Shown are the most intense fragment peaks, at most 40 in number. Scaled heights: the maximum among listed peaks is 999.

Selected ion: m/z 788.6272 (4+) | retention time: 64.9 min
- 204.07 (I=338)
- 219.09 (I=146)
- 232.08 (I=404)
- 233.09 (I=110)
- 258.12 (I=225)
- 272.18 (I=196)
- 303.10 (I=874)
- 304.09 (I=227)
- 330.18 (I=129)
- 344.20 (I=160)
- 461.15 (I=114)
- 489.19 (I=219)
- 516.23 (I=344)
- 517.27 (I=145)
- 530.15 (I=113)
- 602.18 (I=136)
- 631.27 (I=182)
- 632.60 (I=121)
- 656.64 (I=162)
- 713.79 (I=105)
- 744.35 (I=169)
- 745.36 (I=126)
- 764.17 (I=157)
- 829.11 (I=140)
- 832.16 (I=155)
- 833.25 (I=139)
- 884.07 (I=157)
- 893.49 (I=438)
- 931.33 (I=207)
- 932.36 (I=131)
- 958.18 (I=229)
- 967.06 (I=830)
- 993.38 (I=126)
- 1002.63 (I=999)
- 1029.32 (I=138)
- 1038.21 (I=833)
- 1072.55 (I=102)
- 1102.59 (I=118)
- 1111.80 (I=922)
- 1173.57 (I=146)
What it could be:
* C(+57.02)AAWIDDVFAAFEETDHTNTLLDNVKR (very high)
Error: +2.5 ppm
Intensity explained: 37%
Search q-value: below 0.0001
Protein match: Putative cysteine ligase BshC (bshC, P55342)
Taxon: Bacillus subtilis
Matched peaks:
- 204.07 (I=338) (a2)
- 219.09 (I=146) (unassigned)
- 232.08 (I=404) (b2)
- 233.09 (I=110) (unassigned)
- 258.12 (I=225) (unassigned)
- 272.18 (I=196) (unassigned)
- 303.10 (I=874) (y2)
- 304.09 (I=227) (unassigned)
- 330.18 (I=129) (unassigned)
- 344.20 (I=160) (unassigned)
- 461.15 (I=114) (a4)
- 489.19 (I=219) (b4)
- 516.23 (I=344) (y4)
- 517.27 (I=145) (y4 M+1)
- 530.15 (I=113) (unassigned)
- 602.18 (I=136) (b5)
- 631.27 (I=182) (y5)
- 632.60 (I=121) (unassigned)
- 656.64 (I=162) (unassigned)
- 713.79 (I=105) (unassigned)
- 744.35 (I=169) (y6)
- 745.36 (I=126) (unassigned)
- 764.17 (I=157) (y13^2)
- 829.11 (I=140) (unassigned)
- 832.16 (I=155) (b7)
- 833.25 (I=139) (unassigned)
- 884.07 (I=157) (y15-18^2)
- 893.49 (I=438) (unassigned)
- 931.33 (I=207) (b8)
- 932.36 (I=131) (b8 M+1)
- 958.18 (I=229) (unassigned)
- 967.06 (I=830) (unassigned)
- 993.38 (I=126) (unassigned)
- 1002.63 (I=999) (unassigned)
- 1029.32 (I=138) (unassigned)
- 1038.21 (I=833) (unassigned)
- 1072.55 (I=102) (y9)
- 1102.59 (I=118) (unassigned)
- 1111.80 (I=922) (unassigned)
- 1173.57 (I=146) (y10)

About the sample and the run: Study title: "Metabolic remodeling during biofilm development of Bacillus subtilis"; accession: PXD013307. The origin of the sample is Bacillus subtilis subsp. subtilis NCIB 3610 = ATCC 6051 = DSM 10. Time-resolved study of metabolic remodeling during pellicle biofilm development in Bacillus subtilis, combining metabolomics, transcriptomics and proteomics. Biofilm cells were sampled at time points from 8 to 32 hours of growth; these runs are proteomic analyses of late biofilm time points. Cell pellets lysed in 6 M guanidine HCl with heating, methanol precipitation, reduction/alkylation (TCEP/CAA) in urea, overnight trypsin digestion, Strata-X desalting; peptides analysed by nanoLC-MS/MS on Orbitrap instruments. Recorded for this sample: strain: NCIB 3610; material: pellicle biofilm cells; time: 32 h. Protein digestion was performed with trypsin. For these spectra the fragmentation method was HCD. Low-resolution MS/MS; allow 0.5 m/z on fragment masses.